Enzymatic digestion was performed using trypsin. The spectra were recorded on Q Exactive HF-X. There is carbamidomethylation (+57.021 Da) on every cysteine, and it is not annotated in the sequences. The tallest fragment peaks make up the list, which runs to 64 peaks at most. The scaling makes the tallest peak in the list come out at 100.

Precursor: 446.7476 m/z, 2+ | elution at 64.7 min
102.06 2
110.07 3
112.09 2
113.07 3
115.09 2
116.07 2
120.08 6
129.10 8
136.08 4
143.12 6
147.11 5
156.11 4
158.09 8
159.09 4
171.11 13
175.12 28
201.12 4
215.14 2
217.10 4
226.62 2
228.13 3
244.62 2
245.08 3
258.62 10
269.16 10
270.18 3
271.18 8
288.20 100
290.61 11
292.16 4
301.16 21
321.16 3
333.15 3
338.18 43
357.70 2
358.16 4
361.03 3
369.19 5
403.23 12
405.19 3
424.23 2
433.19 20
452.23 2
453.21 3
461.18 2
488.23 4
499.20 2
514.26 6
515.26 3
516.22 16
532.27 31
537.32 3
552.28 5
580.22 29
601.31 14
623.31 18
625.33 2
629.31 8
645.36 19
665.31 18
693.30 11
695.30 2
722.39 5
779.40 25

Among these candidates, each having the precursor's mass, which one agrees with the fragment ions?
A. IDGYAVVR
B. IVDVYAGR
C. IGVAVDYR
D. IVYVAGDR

Best fit: C

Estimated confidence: 0.99
Annotation: immonium R-NH3 112.09, immonium Y 136.08, a2 143.12, y1-NH3 158.09, b2 171.11, y1 175.12, GVA internal 228.13, b3 270.18, y2-NH3 321.16, y2 338.18, y3 453.21, y4 552.28, y5 623.31, y6 722.39, y7 779.40